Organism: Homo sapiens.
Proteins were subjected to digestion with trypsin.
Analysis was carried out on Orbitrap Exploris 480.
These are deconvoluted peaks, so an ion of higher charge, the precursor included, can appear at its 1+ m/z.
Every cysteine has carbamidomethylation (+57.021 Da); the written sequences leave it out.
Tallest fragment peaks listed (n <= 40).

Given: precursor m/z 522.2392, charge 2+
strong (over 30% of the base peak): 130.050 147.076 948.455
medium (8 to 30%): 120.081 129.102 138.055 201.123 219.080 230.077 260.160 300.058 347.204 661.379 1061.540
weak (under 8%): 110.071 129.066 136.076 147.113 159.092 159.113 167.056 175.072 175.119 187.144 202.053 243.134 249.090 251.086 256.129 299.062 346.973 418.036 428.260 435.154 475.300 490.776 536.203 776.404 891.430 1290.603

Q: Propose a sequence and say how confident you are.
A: AM[+15.9949]TDTFTLQ
P(correct): 0.99

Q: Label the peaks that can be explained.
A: y(1) at 147.076, y(1)-NH3 at 130.050, imm F at 120.081, y(2) at 260.160, b(2) at 219.080, b(5) at 536.203, b(3)-CH4SO at 256.129, int. M[+15.9949]T at 249.090, b(4) at 435.154, y(2)-NH3 at 243.134, y(1)-H2O at 129.066

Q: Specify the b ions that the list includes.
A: b2, b4 and b5.

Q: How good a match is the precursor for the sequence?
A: Theory gives m/z 522.2393; the error is then -0.3 ppm.